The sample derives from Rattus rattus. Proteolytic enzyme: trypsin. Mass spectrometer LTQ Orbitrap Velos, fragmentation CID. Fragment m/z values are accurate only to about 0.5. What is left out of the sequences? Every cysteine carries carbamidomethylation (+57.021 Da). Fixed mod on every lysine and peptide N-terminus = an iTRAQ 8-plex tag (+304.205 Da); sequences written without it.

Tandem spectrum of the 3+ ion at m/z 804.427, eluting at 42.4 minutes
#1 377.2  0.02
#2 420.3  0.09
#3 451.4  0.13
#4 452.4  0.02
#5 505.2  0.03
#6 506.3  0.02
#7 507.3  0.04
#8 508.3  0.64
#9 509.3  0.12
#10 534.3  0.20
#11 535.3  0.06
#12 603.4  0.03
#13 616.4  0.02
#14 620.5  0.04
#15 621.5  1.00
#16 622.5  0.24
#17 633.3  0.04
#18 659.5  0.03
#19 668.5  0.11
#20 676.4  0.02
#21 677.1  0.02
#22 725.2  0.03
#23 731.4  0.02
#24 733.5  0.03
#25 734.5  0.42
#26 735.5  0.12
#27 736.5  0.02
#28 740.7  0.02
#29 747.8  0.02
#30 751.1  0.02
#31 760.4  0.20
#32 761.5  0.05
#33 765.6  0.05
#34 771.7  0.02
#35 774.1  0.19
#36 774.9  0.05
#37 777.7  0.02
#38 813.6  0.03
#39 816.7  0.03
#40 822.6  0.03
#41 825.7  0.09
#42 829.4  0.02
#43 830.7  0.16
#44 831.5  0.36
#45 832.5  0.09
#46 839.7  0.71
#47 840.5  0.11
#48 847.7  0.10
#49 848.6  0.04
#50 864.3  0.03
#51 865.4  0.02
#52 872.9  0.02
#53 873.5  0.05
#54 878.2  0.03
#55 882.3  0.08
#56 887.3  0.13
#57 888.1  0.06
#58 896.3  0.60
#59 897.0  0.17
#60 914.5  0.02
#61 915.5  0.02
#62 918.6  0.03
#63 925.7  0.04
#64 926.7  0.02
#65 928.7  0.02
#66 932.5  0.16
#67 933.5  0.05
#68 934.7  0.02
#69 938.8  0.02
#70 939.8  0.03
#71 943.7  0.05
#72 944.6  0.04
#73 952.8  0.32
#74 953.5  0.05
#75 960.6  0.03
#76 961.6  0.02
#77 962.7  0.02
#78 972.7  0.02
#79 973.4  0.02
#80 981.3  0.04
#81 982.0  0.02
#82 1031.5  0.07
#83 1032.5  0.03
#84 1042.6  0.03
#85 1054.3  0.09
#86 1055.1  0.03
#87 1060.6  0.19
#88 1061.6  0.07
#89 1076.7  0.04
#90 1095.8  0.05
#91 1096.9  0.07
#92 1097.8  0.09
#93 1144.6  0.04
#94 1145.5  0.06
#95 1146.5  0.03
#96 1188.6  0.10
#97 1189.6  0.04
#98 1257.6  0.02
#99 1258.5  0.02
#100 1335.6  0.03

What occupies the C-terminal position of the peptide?
K, lysine.

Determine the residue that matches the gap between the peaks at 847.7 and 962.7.
The difference is 115.0, which corresponds to aspartate (D), residue mass 115.0.

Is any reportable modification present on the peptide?
Yes, the peptide has oxidation on M9.

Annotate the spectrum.
451.4 (y1), 508.3 (y2), 621.5 (y3), 734.5 (y4), 847.7 (y5), 962.7 (y6), 1076.7 (y7), 420.3 (b1), 534.3 (b2), 760.4 (b4), 831.5 (b5), 932.5 (b6), 1060.6 (b7), 1188.6 (b8), 1335.6 (b9), 668.5 (b9^2), 839.7 (b12^2), 896.3 (b13^2), 952.8 (b14^2), 1042.6 (b7-18), 774.1 (b11-18^2), 830.7 (b12-18^2 or y5-17), 452.4 (y1 M+1), 509.3 (y2 M+1), 535.3 (b2 M+1), 622.5 (y3 M+1), 735.5 (y4 M+1), 761.5 (b4 M+1), 832.5 (b5 M+1), 848.6 (y5 M+1), 933.5 (b6 M+1), 1061.6 (b7 M+1), 1189.6 (b8 M+1)

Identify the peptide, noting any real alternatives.
DNPEATQQM(+15.99)NDLIIGK (0.99)

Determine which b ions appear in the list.
b1, b2, b4, b5, b6, b7, b8, b9, b12, b13 and b14.

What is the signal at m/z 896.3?
m/z 896.3, ion b13^2, the first 13 residues (DNPEATQQMNDLI), charge 2+.